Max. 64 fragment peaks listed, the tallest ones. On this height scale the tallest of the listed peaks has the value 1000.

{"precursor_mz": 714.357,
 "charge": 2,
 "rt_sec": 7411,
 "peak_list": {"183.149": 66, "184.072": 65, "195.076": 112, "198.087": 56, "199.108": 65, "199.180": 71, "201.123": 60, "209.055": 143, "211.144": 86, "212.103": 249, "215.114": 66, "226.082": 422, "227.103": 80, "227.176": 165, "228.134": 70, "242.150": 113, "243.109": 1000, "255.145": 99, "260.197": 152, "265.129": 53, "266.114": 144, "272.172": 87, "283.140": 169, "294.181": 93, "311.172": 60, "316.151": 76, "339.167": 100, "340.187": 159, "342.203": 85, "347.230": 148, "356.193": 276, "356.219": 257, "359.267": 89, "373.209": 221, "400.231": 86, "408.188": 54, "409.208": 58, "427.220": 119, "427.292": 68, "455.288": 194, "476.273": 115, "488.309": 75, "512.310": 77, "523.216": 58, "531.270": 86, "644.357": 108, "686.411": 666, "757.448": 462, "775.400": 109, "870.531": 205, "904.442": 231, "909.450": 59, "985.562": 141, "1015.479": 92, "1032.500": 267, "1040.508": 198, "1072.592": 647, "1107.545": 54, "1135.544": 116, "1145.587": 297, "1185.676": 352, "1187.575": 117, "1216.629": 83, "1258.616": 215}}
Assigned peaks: 272.172: y2 +PR, 400.231: y4 +GA, 531.270: y5 +M, 644.357: y6 +I, 775.400: y7 +M, 904.442: y8 +E, 1032.500: y9 +Q, 1145.587: y10 +L, 1216.629: y11 +A, 212.103: b2 +NP, 283.140: b3 +A, 1015.479: y9-NH3, 195.076: b2-NH3, 265.129: b3-H2O, 266.114: b3-NH3, 255.145: a3
Possible sequences:
1. NPALQEMIMGAPR [0.99]
Calculated mass: 1426.7061 Da | Share of listed intensity explained: 22% | Bonds covered: 9 of 12 | Source protein: Histidine--tRNA ligase (hisS, Q8KFT6) | Location: 212-224 | Species: Chlorobaculum tepidum | Stretches of unproven order: N1-P2, G10-A11, P12-R13
Probable second peptide in the scan: NQISDIAPLESLK, charge 2, m/z 714.39; its peaks: 243.109: b2, 260.197: y2, 347.230: y3, 356.193: b3, 476.273: y4, 686.411: y6, 757.448: y7, 870.531: y8, 985.562: y9, 1072.592: y10, 1185.676: y11

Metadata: Sample organism: Chlorobaculum tepidum TLS. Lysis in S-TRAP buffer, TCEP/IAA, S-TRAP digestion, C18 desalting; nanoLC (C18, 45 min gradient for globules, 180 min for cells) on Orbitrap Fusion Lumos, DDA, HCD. Experimental condition: material: whole cell lysate; time: 40 hours post incubation. The protein sample was treated with trypsin for digestion. Fragmentation: HCD.